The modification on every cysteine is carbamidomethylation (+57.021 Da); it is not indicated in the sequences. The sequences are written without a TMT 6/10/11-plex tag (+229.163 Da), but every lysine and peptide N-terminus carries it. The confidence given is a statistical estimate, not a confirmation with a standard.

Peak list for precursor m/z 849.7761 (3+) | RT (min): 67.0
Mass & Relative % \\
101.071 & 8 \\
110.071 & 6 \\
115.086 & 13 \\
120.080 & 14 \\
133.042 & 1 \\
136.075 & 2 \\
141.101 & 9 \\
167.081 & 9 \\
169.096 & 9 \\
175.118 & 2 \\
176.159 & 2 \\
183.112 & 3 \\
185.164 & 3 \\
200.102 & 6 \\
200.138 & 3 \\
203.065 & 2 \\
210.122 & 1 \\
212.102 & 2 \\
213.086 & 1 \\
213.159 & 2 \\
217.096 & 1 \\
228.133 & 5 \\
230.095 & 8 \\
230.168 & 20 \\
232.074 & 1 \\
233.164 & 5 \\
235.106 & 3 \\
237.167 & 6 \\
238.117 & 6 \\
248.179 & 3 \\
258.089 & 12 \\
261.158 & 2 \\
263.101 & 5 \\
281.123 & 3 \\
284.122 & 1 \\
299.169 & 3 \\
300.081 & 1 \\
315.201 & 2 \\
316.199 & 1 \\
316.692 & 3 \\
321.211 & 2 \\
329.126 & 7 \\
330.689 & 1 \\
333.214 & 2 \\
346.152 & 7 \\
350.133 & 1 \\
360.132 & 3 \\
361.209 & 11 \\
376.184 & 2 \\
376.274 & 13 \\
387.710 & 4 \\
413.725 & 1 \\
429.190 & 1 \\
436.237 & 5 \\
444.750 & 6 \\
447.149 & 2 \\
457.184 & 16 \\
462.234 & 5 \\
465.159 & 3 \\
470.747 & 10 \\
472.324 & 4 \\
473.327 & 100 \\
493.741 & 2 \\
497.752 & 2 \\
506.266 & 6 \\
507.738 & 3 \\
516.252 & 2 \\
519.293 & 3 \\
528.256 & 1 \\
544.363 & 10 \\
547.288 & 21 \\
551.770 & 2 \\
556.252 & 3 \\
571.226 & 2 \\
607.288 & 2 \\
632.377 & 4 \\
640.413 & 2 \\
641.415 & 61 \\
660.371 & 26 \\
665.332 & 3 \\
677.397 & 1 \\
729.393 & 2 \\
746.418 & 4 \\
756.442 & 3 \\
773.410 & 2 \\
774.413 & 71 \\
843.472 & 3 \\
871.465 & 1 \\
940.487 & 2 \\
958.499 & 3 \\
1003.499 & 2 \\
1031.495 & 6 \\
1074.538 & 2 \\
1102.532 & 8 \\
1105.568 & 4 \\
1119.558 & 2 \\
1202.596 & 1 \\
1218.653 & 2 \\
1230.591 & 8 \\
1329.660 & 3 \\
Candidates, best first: {"MWINPCAQVIFDSDPAPK": 0.99}
Mods: only the fixed ones; Elemental formula: C110[13C]8H181N25[15N]2O31S2; Explained intensity: 81%; Backbone bonds with an ion: 17 of 17; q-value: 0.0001; Protein match: RNA polymerase II-associated factor 1 homolog (PAF1, Q8N7H5); Residues: 213-230; Neutral mass: 2546.306 Da; Order not fixed by the main ion series: none
Peak annotations:
y1+	376.274
y2+	473.327
y2++	237.167
y3+	544.363
y4+	641.415
y4++	321.211
y5+	756.442
y6+	843.472
y7+	958.499
y8+	1105.568
y9+	1218.653
b1+	361.209
b2+	547.288
b3+	660.371
b4+	774.413
b5+	871.465
b6+	1031.495
b7+	1102.532
b8+	1230.591
b9+	1329.660
y6-NH3++	413.725
y7-H2O+	940.487
y7-H2O++	470.747
a1+	333.214
a2+	519.293
a3+	632.377
a4+	746.418
a6+	1003.499
a7+	1074.538
a8+	1202.596
int PA-CO	141.101
int PA	169.096
int VI-CO	185.164
int AQ	200.102
int IN-CO	200.138
int DS	203.065
int NP	212.102
int DP	213.086
int VI	213.159
int IN	228.133
int PC-CO	230.095
int CA	232.074
int IF-CO	233.164
int FD-CO	235.106
int PC	258.089
int IF	261.158
int FD	263.101
int DPA	284.122
int AQV	299.169
int PCA	329.126
int FDS	350.133
int CAQ	360.132
int IFD	376.184
int PCAQ	457.184
int FDSD	465.159
int PCAQV	556.252
immonium Q	101.071
immonium F	120.080
immonium C(cam)	133.042
tag ion	230.168

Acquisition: The sample was obtained from Homo sapiens. The study asks what the histone methyltransferase KMT9 does in lung cancer cells. A549 lung adenocarcinoma cells were transfected with control siRNA or siRNA against KMT9alpha (4 replicates each), and proteomes were compared by TMT multiplexing alongside RNA-Seq and functional assays. Conditions of this sample: strain: A549; material: cells; time: 3 days after transfection; medium: DMEM with 10% fetal calf serum; mixed conditions: siControl and siKMT9alpha knock-down, 4 replicates each. Proteolytic enzyme: trypsin. The fragmentation method was HCD, and the measurements were made on Q Exactive.